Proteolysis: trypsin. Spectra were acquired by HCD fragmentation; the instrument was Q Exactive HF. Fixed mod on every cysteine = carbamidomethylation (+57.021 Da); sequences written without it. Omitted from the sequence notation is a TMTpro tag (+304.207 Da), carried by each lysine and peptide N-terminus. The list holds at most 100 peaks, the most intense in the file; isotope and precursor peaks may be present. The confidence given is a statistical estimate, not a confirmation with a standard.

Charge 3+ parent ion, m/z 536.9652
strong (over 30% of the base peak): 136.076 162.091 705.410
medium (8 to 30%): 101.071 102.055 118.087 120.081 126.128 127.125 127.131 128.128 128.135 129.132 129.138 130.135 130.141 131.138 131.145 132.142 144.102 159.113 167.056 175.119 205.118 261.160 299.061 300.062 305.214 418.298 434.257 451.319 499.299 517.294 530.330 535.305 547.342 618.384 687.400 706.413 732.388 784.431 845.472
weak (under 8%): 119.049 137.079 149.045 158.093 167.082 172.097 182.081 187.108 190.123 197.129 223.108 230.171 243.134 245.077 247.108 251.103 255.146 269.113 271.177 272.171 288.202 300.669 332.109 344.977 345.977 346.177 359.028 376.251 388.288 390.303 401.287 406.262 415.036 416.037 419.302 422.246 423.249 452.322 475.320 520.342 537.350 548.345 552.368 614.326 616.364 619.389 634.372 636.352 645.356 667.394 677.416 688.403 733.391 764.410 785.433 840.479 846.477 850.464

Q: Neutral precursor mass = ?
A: In daltons, 1607.874, from (m/z − 1.00728) × 3.

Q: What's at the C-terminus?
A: It is arginine (R).

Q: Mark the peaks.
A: reporter 131.15 | reporter 127.13 | reporter 128.13 | reporter 129.14 | reporter 130.14 | reporter 132.14 | reporter 129.13 | reporter 130.14 | reporter 128.14 | y6 732.39 | reporter 126.13 | reporter 131.14 | y1 175.12 | reporter 127.13 | b1 434.26 | intact tag 305.21 | immonium E 102.06 | y4 530.33 | y7 845.47 | b2 535.31 | b2-H2O 517.29 | immonium Q 101.07 | b4 764.41 | y5 645.36 | y6 M+1 733.39 | b3 636.35 | y3 401.29 | y2-NH3 271.18 | y7 M+1 846.48 | y2 288.20 | y1-NH3 158.09 | a1 406.26

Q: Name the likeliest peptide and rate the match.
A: ETTQLSDEILR 0.99

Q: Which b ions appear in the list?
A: b1, b2, b3 and b4.